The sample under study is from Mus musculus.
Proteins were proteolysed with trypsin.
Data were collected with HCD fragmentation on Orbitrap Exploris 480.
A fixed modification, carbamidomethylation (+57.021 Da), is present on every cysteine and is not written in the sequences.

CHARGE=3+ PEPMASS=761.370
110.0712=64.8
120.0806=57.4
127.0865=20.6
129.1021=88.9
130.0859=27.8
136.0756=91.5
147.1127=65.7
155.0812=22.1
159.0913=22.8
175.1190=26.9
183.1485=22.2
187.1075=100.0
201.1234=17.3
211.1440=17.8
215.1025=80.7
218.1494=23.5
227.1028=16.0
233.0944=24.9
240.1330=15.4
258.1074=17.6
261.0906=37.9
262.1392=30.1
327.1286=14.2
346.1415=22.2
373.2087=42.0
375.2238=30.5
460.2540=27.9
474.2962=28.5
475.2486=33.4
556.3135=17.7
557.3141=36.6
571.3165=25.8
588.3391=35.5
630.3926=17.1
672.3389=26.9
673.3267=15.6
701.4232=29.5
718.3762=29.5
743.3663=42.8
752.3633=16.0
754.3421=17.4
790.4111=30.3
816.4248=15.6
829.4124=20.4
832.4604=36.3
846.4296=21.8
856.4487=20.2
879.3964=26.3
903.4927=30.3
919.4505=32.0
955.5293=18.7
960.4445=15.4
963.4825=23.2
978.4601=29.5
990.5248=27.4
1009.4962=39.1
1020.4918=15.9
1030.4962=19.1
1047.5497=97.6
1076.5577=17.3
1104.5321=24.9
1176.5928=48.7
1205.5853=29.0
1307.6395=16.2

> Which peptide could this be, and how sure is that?
EKMFVDEVVTGQECGVVLDK - almost certain

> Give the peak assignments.
120.0806 immonium F; 129.1021 y1-H2O+; 130.0859 y1-NH3+; 147.1127 y1+; 240.1330 b2-H2O+; 262.1392 y2+; 375.2238 y3+; 474.2962 y4+; 673.3267 b12-H2O++; 790.4111 y7+; 879.3964 b7+; 919.4505 y8+; 960.4445 b8-H2O+; 978.4601 b8+; 1030.4962 y9-NH3+; 1104.5321 y10+; 1205.5853 y11+

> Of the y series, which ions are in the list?
y1, y2, y3, y4, y7, y8, y10 and y11.

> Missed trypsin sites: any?
Total missed: 1 (after K2).

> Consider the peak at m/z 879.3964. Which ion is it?
Peak m/z 879.3964 -> b7+: the first 7 residues (EKMFVDE), charge 1+.